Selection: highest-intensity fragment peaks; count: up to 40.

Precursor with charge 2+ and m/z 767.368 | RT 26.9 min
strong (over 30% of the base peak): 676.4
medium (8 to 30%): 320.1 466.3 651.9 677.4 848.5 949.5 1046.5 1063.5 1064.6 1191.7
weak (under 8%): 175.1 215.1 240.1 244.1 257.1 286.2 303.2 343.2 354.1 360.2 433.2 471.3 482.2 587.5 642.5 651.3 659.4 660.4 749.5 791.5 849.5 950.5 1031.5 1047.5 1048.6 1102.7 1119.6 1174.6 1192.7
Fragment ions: 175.1 y1 +R, 303.2 y2 +Q, 466.3 y3 +Y, 676.4 y5 +PL, 791.5 y6 +D, 949.5 y8 +AS, 1063.5 y9 +N, 1191.7 y10 +Q, 660.4 y11²⁺ +Q, 215.1 b2 +VD, 343.2 b3 +Q, 471.3 b4 +Q, 286.2 y2-NH3, 659.4 y5-NH3, 1046.5 y9-NH3, 1174.6 y10-NH3, 677.4 y5 iso1, 950.5 y8 iso1, 1047.5 y9-NH3 iso1, 1064.6 y9 iso1, 1192.7 y10 iso1
Best match: VDQQNASDPLYQR, probability 99%
Mods: none; Chemical formula: C64H100N20O24; Calculated monoisotopic mass: 1532.7219 Da; Intensity explained: 70%; Bond coverage: 9 of 12; Observed mass: 1532.721 Da; Residues whose order the peaks leave open: V1-D2, A6-S7, P9-L10

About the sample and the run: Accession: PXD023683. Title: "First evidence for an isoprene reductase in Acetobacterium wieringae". Experimental condition: organism: enrichment culture (Acetobacterium wieringae and Comamonas sp.); material: cells; medium: H2/bicarbonate minimal medium; treatment: no isoprene; time: 10 days. Digestion of the proteins employed trypsin. Recorded with HCD fragmentation (instrument: Orbitrap Fusion Lumos). Fragment masses are of low resolution, good to about 0.5 m/z.